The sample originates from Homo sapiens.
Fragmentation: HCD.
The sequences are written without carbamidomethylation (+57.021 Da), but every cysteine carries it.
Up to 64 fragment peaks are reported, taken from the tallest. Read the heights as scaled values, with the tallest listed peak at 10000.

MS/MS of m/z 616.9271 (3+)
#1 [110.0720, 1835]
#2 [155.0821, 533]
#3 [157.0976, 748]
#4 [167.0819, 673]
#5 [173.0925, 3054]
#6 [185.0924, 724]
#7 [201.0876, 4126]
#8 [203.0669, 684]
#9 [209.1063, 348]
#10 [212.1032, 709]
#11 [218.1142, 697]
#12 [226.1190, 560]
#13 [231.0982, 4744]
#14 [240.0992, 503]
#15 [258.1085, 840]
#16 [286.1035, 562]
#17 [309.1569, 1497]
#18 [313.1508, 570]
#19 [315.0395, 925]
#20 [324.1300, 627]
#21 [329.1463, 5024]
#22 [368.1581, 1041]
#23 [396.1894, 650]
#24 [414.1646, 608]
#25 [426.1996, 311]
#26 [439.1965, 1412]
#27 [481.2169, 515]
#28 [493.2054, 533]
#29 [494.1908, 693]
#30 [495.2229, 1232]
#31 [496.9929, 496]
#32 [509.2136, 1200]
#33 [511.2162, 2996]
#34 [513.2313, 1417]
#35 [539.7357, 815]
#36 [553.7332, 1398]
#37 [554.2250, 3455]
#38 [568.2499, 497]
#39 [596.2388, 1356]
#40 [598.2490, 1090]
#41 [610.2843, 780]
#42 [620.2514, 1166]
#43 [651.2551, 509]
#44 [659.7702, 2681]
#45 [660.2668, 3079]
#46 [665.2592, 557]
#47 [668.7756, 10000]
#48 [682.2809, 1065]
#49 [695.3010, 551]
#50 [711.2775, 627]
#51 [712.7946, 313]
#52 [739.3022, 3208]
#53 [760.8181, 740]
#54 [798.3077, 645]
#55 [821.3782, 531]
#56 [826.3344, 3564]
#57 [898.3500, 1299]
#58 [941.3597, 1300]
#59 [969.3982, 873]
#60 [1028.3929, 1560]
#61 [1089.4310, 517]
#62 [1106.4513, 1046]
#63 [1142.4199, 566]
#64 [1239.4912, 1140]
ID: AEQPSPPNSDSGQDAHPD (prob. 99%)
Elemental formula: C74H109N23O33
Theoretical neutral mass: 1847.7558 Da
Precursor mass error: +2.0 ppm
Species: Homo sapiens
Precursor neutral mass: 1847.759 Da
Peak assignments: H immonium at 110.07, internal PS-28 at 157.10, internal PS-18 at 167.08, a2 at 173.09, internal PS at 185.09, b2 at 201.09, internal SD at 203.07, internal PN at 212.10, internal QP at 226.12, y2 at 231.10, internal EQ-18 at 240.10, internal EQ at 258.11, internal PPN at 309.16, internal QPS at 313.15, internal DAH at 324.13, b3 at 329.15, y3 at 368.16, internal SPPN at 396.19, internal PNSD at 414.16, b4 at 426.20, y4 at 439.20, b5-18 at 495.22, internal PPNSD at 511.22, b5 at 513.23, y5 at 554.23, internal PPNSDS at 598.25, b6 at 610.28, y12^2 at 620.25, y13-18^2 at 659.77, y13-17^2 at 660.27, y6-17 at 665.26, y13^2 at 668.78, y6 at 682.28, y7 at 739.30, y15^2 at 760.82, b8 at 821.38, y8 at 826.33, y9 at 941.36, y10 at 1028.39, y12 at 1239.49